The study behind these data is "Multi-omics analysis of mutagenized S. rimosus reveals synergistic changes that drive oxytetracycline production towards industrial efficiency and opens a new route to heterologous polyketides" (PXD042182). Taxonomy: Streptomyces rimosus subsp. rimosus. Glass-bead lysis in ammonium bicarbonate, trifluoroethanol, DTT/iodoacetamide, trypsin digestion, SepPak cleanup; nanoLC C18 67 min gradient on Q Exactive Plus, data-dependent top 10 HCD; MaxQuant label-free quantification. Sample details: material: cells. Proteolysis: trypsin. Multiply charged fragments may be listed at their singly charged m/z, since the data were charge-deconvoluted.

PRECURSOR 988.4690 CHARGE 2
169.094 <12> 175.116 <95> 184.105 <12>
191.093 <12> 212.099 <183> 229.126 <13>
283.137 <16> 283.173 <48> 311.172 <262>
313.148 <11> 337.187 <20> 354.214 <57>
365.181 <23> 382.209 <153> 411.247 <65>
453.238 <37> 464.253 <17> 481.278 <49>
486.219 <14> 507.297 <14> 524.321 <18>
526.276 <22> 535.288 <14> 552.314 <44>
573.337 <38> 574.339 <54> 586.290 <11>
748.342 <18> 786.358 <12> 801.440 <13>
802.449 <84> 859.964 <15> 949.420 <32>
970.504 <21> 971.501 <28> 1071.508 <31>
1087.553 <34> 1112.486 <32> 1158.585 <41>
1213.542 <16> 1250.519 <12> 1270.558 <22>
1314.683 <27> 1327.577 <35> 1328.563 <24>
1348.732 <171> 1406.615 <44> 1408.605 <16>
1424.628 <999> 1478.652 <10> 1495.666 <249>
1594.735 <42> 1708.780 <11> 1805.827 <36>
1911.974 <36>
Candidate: VAPNVAPGGTYYMEDVHR (confidence 0.99)
Chemical formula: C87H130N24O27S; Mass error: -1.2 ppm; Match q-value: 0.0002
Assignments: y3 = 411.247, y4 = 526.276, y6 = 786.358, y7 = 949.420, y8 = 1112.486, y9 = 1213.542, y10 = 1270.558, y11 = 1327.577, y12 = 1424.628, y13 = 1495.666, y13^2+ = 748.342, y14 = 1594.735, y15 = 1708.780, y16 = 1805.827, b4 = 382.209, b5 = 481.278, b6 = 552.314, y12-18 = 1406.615, y13-17 = 1478.652, b4-17 = 365.181, b5-17 = 464.253, b6-17 = 535.288, a4 = 354.214, a6 = 524.321, int. PNV = 311.172